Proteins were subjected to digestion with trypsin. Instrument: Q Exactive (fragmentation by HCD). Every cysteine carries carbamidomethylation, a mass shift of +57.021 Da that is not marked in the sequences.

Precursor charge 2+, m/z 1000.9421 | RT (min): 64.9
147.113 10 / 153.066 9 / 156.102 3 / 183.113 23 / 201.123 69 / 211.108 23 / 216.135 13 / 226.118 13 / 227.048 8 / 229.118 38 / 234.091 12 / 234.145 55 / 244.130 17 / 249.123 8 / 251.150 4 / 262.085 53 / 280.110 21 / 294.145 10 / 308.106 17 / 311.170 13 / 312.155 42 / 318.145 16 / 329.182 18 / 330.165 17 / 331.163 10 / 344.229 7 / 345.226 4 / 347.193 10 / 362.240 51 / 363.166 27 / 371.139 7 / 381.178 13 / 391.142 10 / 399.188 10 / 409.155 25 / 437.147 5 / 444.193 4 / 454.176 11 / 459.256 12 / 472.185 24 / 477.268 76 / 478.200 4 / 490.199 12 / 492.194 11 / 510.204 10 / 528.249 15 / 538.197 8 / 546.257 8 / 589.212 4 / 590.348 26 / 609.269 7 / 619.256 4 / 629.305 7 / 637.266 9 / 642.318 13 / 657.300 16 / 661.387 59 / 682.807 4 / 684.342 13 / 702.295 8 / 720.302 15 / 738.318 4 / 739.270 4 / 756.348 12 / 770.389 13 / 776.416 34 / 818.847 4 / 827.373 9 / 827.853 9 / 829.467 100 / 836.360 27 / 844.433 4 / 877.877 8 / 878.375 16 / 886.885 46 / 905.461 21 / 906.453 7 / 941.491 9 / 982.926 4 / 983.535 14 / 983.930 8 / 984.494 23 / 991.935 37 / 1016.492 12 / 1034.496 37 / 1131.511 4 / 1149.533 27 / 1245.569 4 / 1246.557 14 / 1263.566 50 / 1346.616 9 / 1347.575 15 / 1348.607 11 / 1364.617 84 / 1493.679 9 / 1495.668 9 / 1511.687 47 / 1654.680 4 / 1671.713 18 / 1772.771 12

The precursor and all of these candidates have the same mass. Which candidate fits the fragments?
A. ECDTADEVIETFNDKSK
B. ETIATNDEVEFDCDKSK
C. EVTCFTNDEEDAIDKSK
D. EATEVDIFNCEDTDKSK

C, peptide EVTCFTNDEEDAIDKSK. Looking at matched b and y ions, we get 4 for A, 4 for B, 24 for C and 4 for D.

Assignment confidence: 0.99
Annotation:
y1	147.113
y2	234.145
y3	362.240
y4	477.268
y5	590.348
y6	661.387
y7	776.416
y8	905.461
y9	1034.496
y10	1149.533
y11	1263.566
y12	1364.617
y12(2+)	682.807
y13	1511.687
y13(2+)	756.348
y14	1671.713
y14(2+)	836.360
y15	1772.771
y15(2+)	886.885
b2	229.118
b3	330.165
b4	490.199
b5	637.266
b6	738.318
y2-H2O	216.135
y3-H2O	344.229
y4-H2O	459.256
y9-H2O	1016.492
y10-H2O	1131.511
y11-H2O	1245.569
y11-NH3	1246.557
y12-H2O	1346.616
y12-NH3	1347.575
y13-H2O	1493.679
y14-NH3	1654.680
y14-NH3(2+)	827.853
y15-H2O(2+)	877.877
y15-NH3(2+)	878.375
b2-H2O	211.108
b3-H2O	312.155
b4-H2O	472.185
b5-H2O	619.256
b6-H2O	720.302
a2	201.123
a5	609.269
parent-H2O(2+)	991.935
internal TC-CO	234.091
internal DK	244.130
internal FT	249.123
internal TC	262.085
internal CF-CO	280.110
internal CF	308.106
internal DKS	331.163
internal FTN	363.166
internal TCF-H2O	391.142
internal TCF	409.155
internal TCFT	510.204